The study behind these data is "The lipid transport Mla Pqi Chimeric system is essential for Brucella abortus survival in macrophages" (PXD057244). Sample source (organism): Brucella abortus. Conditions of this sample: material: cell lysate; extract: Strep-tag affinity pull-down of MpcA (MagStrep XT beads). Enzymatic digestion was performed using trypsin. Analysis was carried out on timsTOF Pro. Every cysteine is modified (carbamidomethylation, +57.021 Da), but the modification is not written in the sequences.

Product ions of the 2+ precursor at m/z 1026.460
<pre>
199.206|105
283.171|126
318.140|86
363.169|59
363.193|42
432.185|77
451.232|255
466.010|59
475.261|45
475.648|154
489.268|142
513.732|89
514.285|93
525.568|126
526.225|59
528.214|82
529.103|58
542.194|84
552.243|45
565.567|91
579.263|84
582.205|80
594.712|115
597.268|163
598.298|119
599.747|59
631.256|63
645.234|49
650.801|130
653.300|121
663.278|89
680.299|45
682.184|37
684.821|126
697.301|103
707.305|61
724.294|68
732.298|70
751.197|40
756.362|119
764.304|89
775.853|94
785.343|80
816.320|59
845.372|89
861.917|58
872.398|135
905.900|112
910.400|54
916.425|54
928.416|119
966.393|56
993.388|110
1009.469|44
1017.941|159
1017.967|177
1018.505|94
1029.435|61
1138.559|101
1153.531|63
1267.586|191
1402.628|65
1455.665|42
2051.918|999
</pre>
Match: TNFYATSGGQPGDTGFFER
Match confidence: 99%
Modified residues: none
Monoisotopic mass: 2050.9021 Da
Intensity explained: 40%
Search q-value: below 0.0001
From protein: Alanine--tRNA ligase (BruAb1_1059, Q57D77)
Measured neutral mass: 2050.905 Da
Order not fixed by the main ion series: T1-F3, T6-S7, Q10-P11, G12-D13, T14-G15, F17-R19
Peak identities: b3 = 363.169 | y3 = 451.232 | b4 = 526.225 | b5-H2O = 579.263 | b5 = 597.268 | y4 = 598.298 | b6-H2O = 680.299 | y6 = 756.362 | b7 = 785.343 | y16^2+ = 845.372 | y8-H2O = 910.400 | y8 = 928.416 | precursor-NH3^2+ = 1017.941 | y10 = 1153.531 | y12 = 1267.586 | y14 = 1455.665 | precursor = 2051.918